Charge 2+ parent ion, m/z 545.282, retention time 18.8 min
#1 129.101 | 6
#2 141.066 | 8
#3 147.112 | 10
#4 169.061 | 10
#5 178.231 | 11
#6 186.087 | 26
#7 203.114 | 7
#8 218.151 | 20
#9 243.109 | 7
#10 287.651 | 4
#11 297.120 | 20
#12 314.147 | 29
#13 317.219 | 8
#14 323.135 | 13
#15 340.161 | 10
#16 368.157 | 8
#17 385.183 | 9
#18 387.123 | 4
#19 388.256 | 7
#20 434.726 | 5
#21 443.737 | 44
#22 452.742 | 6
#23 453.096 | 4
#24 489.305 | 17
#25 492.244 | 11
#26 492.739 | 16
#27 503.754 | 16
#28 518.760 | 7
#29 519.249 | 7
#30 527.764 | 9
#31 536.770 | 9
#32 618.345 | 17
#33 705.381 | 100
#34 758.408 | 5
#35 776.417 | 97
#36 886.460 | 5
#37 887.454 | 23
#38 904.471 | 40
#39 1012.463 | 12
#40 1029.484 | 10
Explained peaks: 129.10: y1-H2O | 147.11: y1 | 169.06: b2-NH3 | 186.09: b2 | 218.15: y2 | 243.11: internal NQ | 297.12: b3-NH3 | 314.15: b3 | 317.22: y3 | 368.16: b4-NH3 | 385.18: b4 | 388.26: y4 | 443.74: y9-H2O^2 | 452.74: y9^2 | 489.31: y5 | 536.77: p-NH3^2 | 618.35: y6 | 705.38: y7 | 758.41: y8-H2O | 776.42: y8 | 886.46: y9-H2O | 887.45: y9-NH3 | 904.47: y9
What it could be:
#1 ANQASETAVAK, probability 99%
Molecular formula: C44H76N14O18; Theoretical neutral mass: 1088.5462 Da; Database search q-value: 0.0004; Neutral mass: 1088.549 Da

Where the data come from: Digestion of the proteins employed trypsin. Instrument = Orbitrap Fusion Lumos; fragmentation = HCD.